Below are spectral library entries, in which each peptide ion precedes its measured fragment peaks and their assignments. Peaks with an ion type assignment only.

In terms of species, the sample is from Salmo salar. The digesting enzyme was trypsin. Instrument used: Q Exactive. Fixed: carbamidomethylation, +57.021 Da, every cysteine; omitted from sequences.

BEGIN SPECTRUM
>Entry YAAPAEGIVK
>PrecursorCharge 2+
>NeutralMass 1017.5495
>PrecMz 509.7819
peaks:
169.097 | 20 <internal-AP>
207.113 | 91 <a2>
235.107 | 100 <b2>
246.181 | 11 <y2>
298.140 | 17 <internal-PAE>
355.160 | 27 <internal-PAEG>
357.213 | 47 <y7 2+>
371.193 | 3 <internal-AEGI>
416.286 | 21 <y4>
468.242 | 21 <internal-PAEGI>
527.323 | 6 <y5-H2O>
545.329 | 15 <y5>
567.315 | 11 <internal-PAEGIV>
616.362 | 23 <y6>
713.417 | 61 <y7>
784.457 | 28 <y8>
855.497 | 11 <y9>
END SPECTRUM
Match probability: 99%

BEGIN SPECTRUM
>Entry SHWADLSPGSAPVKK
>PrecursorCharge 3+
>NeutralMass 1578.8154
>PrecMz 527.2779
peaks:
155.081 | 25 <internal-PG>
169.134 | 14 <internal-PV-CO>
173.128 | 11 <internal-LS-CO>
183.113 | 12 <internal-LS-H2O>
197.129 | 43 <internal-PV>
201.123 | 14 <internal-LS>
225.098 | 100 <b2>
268.165 | 15 <internal-APV>
275.207 | 31 <y2>
313.150 | 23 <internal-PGSA>
324.146 | 6 <internal-HW>
325.224 | 23 <internal-PVK>
392.239 | 60 <y8 2+>
411.176 | 39 <b3>
471.328 | 54 <y4>
476.222 | 12 <b9 2+>
482.211 | 14 <b4>
542.366 | 15 <y5>
579.228 | 12 <b5-H2O>
597.240 | 69 <b5>
629.397 | 12 <y6>
682.330 | 15 <a6>
686.420 | 81 <y7>
710.319 | 33 <b6>
779.346 | 13 <b7-H2O>
783.475 | 80 <y8>
END SPECTRUM
Match probability: 99%